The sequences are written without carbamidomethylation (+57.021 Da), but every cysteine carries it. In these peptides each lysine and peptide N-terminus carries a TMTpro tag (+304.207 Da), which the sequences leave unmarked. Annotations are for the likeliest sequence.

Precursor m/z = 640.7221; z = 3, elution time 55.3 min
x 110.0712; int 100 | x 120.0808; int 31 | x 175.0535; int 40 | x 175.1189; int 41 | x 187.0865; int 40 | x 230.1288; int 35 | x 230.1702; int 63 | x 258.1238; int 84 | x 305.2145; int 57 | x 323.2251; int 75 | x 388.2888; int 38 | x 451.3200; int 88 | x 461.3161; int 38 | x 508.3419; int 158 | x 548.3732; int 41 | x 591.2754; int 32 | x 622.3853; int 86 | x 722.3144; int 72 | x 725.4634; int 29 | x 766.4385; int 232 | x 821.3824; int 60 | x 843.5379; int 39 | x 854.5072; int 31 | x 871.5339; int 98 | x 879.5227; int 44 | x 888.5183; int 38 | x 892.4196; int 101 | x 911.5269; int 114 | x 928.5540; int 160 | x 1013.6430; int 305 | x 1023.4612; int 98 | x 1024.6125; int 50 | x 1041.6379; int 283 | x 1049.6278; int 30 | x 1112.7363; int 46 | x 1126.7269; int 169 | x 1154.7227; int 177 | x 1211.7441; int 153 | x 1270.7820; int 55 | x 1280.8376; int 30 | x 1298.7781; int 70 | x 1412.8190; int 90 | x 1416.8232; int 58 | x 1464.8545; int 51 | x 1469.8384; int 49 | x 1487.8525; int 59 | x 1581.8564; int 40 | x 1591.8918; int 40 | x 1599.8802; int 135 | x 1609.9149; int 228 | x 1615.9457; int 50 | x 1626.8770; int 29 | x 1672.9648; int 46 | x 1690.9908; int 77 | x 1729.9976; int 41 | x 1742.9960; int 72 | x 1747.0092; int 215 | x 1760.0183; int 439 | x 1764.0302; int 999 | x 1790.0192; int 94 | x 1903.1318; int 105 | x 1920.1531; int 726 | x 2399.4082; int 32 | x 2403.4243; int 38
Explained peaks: [(1920.1531, "p"), (1013.6430, "a7"), (1041.6379, "b7"), (766.4385, "y5"), (1154.7227, "b8"), (1126.7269, "a8"), (928.5540, "b6"), (508.3419, "y2"), (1211.7441, "b9"), (911.5269, "b6-17"), (871.5339, "b5"), (1412.8190, "b11"), (451.3200, "y1"), (622.3853, "y3"), (1298.7781, "b10"), (305.2145, "tag ion"), (1270.7820, "a10"), (1024.6125, "b7-17"), (1469.8384, "b12"), (879.5227, "y6"), (843.5379, "a5"), (461.3161, "b1"), (854.5072, "b5-17"), (1049.6278, "y8"), (725.4634, "b4-17")]
Potential peptides:
1. RLPAEGLLGSNGK: 99%
Calculated mass: 1919.1449 Da
Error: -0.2 ppm
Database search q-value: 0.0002
Precursor neutral mass: 1919.144 Da
Order not fixed by the main ion series: L2-E5

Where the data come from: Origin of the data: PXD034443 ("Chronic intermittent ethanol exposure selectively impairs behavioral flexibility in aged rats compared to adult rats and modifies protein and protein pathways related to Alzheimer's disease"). The sample derives from Rattus norvegicus. Sample details: material: hippocampus; time: young adult (8 weeks old at start); tmt mix: ethanol gavage and water gavage rats; fraction: 14. Enzymatic digestion was performed using trypsin. What were the spectra measured on? Q Exactive HF.